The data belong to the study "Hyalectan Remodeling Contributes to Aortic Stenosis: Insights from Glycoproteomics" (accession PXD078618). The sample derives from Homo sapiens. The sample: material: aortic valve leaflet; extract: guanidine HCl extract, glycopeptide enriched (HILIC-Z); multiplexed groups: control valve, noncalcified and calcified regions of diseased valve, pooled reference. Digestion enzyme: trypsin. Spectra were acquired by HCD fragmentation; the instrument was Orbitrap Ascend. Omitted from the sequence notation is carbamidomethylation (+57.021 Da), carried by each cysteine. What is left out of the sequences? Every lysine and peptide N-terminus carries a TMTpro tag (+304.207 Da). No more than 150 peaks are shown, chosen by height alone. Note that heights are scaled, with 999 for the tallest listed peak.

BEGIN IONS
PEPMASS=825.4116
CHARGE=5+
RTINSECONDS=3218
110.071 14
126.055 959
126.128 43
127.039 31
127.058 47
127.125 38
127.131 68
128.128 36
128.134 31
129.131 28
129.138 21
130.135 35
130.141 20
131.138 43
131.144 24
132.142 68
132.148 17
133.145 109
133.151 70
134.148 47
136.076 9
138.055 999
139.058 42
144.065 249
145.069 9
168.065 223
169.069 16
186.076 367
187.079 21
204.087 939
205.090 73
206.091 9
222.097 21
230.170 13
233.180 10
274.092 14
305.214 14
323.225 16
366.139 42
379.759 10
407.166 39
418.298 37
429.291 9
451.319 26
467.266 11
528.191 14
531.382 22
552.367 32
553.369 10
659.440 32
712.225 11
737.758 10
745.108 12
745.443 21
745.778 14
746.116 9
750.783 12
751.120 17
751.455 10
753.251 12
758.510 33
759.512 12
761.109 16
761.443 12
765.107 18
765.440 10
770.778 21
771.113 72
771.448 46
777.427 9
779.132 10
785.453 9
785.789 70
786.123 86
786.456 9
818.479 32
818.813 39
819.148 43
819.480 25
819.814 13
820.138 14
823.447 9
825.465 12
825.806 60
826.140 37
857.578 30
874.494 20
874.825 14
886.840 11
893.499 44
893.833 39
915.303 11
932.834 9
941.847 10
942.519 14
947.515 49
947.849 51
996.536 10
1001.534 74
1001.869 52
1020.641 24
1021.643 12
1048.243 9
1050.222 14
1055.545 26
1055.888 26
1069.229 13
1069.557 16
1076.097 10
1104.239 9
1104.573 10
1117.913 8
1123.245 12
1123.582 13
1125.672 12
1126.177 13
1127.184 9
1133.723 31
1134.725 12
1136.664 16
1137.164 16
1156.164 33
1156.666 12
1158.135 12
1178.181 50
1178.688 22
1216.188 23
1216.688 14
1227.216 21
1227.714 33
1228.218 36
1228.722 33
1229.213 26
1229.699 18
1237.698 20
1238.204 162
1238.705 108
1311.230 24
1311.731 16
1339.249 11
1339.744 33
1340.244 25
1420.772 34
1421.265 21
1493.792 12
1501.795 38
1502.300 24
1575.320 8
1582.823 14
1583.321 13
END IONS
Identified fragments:
451.32  y1
552.37  y2
418.30  b1
531.38  b2
659.44  b3
758.51  b4
857.58  b5
1020.64  b6
1133.72  b7
138.06  ox HexNAc fragment
144.07  ox HexNAc fragment
168.07  ox HexNAc-2H2O
186.08  ox HexNAc-H2O
204.09  ox HexNAc
274.09  ox NeuAc-H2O
366.14  ox HexHexNAc
528.19  ox Hex2HexNAc
750.78  Y0 3+
818.48  Y1 3+
1125.67  Y0 2+
1227.22  Y1 2+
110.07  immonium H
305.21  intact tag
126.13  reporter
127.13  reporter
127.13  reporter
128.13  reporter
128.13  reporter
129.13  reporter
129.14  reporter
130.14  reporter
130.14  reporter
131.14  reporter
131.14  reporter
132.14  reporter
132.15  reporter
133.15  reporter
133.15  reporter
134.15  reporter
139.06  ox HexNAc fragment iso1
145.07  ox HexNAc fragment iso1
169.07  ox HexNAc-2H2O iso1
187.08  ox HexNAc-H2O iso1
205.09  ox HexNAc iso1
206.09  ox HexNAc iso2
553.37  y2 iso1
751.12  Y0 3+ iso1
751.46  Y0 3+ iso2
759.51  b4 iso1
818.81  Y1 3+ iso1
819.15  Y1 3+ iso2
819.48  Y1 3+ iso3
1021.64  b6 iso1
1126.18  Y0 2+ iso1
1134.73  b7 iso1
1227.71  Y1 2+ iso1
1228.22  Y1 2+ iso2
1228.72  Y1 2+ iso3
Assignment: LLQVVYLHSNNITK with an N-glycan of about 1873 Da, composition not settled (0.90)
Neutral mass: 4122.022 Da